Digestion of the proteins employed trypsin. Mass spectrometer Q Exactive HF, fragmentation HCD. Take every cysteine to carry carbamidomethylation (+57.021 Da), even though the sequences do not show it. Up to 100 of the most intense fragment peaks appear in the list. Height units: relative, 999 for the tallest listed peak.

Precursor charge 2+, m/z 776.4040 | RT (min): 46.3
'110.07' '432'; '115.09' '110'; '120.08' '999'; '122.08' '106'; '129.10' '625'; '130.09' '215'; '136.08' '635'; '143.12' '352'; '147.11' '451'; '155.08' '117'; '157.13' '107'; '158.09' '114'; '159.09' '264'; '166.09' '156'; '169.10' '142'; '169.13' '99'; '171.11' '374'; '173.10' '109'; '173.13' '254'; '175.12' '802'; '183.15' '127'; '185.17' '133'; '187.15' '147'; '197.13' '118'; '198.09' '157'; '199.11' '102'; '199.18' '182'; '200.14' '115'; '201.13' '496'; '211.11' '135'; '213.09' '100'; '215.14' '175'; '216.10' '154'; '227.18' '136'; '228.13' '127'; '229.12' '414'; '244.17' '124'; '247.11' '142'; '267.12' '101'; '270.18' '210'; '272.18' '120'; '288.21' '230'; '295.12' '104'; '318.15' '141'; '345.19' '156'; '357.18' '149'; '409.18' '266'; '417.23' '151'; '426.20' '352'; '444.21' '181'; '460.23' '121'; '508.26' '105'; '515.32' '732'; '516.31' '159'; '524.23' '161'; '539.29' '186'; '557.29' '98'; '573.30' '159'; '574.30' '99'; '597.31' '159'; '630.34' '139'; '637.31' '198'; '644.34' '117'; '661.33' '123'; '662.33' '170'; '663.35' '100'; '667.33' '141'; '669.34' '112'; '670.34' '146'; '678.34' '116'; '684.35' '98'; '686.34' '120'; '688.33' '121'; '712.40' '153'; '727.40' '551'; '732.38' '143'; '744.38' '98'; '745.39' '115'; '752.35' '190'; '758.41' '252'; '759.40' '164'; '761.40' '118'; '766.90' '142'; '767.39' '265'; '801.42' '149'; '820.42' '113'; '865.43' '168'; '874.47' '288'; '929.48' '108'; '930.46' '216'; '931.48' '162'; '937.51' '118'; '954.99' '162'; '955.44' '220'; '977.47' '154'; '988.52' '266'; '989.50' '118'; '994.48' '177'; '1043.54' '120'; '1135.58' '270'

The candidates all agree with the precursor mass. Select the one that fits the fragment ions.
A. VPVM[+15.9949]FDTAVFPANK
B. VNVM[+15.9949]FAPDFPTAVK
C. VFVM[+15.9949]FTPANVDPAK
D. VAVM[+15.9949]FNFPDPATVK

VAVM[+15.9949]FNFPDPATVK, option D.

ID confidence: very strong, 99%
Fragment ions: imm(F) 120.08 | y1-18 129.10 | y1-17 130.09 | a2 143.12 | y1 147.11 | b2 171.11 | b3 270.18 | int AVM[+15.9949] 318.15 | y5 515.32 | y6 630.34 | y7 727.40 | b7-64 761.40 | precursor-18(2+) 767.39 | y8 874.47 | y9 988.52 | y10 1135.58